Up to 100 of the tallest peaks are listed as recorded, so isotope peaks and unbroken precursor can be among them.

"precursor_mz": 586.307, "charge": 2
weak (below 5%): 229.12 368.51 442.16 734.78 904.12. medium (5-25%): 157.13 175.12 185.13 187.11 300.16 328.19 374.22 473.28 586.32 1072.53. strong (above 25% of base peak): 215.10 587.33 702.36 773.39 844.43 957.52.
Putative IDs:
- VDLAADNVGAAR (99%)
PTMs: none
Intensity explained: 83%
Organism: Trichoplusia ni
Observed mass: 1170.599 Da
Ions assigned: [(773.39, "y8"), (844.43, "y9"), (702.36, "y7"), (215.10, "b2"), (957.52, "y10"), (374.22, "y4"), (328.19, "b3"), (157.13, "int LA-CO"), (300.16, "int DLA"), (185.13, "int LA"), (175.12, "y1"), (473.28, "y5"), (187.11, "a2"), (229.12, "int DL")]

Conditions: The study's record names Spodoptera frugiperda and Trichoplusia ni. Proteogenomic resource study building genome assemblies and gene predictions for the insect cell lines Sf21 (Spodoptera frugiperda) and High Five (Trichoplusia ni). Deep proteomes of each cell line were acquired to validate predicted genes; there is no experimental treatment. Conditions of this sample: strain: High Five; material: cells; extract: tryptic peptides, high pH reversed-phase prefractionated; method: MaxQuant Andromeda peak list, HCD FTMS. The peptides come from proteins digested with trypsin. Charge deconvolution was applied to those fragments whose charge was readable.